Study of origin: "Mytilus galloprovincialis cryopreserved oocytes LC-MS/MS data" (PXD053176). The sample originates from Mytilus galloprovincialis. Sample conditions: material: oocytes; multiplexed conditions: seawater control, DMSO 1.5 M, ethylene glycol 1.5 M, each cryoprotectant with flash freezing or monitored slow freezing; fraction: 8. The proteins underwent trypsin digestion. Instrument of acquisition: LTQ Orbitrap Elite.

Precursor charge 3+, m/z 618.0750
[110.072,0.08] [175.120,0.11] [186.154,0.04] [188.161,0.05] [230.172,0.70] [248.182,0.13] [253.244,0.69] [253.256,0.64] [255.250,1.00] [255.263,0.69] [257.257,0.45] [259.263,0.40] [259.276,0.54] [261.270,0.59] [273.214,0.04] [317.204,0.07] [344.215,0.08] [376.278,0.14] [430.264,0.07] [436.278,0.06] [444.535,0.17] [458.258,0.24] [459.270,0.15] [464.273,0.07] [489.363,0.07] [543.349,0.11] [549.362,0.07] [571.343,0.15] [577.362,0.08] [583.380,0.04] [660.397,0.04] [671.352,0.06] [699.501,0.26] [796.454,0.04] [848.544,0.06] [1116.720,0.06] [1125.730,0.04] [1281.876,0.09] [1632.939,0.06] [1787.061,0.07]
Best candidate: [TMT6plex]-NNLPQK[TMT6plex]PLLK[TMT6plex]
ID confidence: secure
Runners-up: none
Modified residues: a TMT 6/10/11-plex tag on the N-terminus, a TMT 6/10/11-plex tag on K6 and a TMT 6/10/11-plex tag on K10; Chemical formula: C77[13C]12H153N18[15N]3O20; Calculated monoisotopic mass: 1851.1914 Da; Precursor mass error: +6.3 ppm; Intensity explained: 24%; Bonds covered: 7 of 9; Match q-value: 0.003; Taxon: Mytilus galloprovincialis; Stretches of unproven order: P4-Q5, P7-L8
What each peak is:
[110.072,0.08] [unassigned] [175.120,0.11] [unassigned] [186.154,0.04] [unassigned] [188.161,0.05] [unassigned] [230.172,0.70] [intact tag] [248.182,0.13] [unassigned] [253.244,0.69] [unassigned] [253.256,0.64] [unassigned] [255.250,1.00] [unassigned] [255.263,0.69] [unassigned] [257.257,0.45] [unassigned] [259.263,0.40] [unassigned] [259.276,0.54] [unassigned] [261.270,0.59] [unassigned] [273.214,0.04] [unassigned] [317.204,0.07] [unassigned] [344.215,0.08] [b1] [376.278,0.14] [y1] [430.264,0.07] [a2] [436.278,0.06] [unassigned] [444.535,0.17] [unassigned] [458.258,0.24] [b2] [459.270,0.15] [unassigned] [464.273,0.07] [unassigned] [489.363,0.07] [y2] [543.349,0.11] [a3] [549.362,0.07] [unassigned] [571.343,0.15] [b3] [577.362,0.08] [b6^2] [583.380,0.04] [unassigned] [660.397,0.04] [unassigned] [671.352,0.06] [unassigned] [699.501,0.26] [y4] [796.454,0.04] [b5] [848.544,0.06] [unassigned] [1116.720,0.06] [unassigned] [1125.730,0.04] [unassigned] [1281.876,0.09] [y7] [1632.939,0.06] [unassigned] [1787.061,0.07] [unassigned]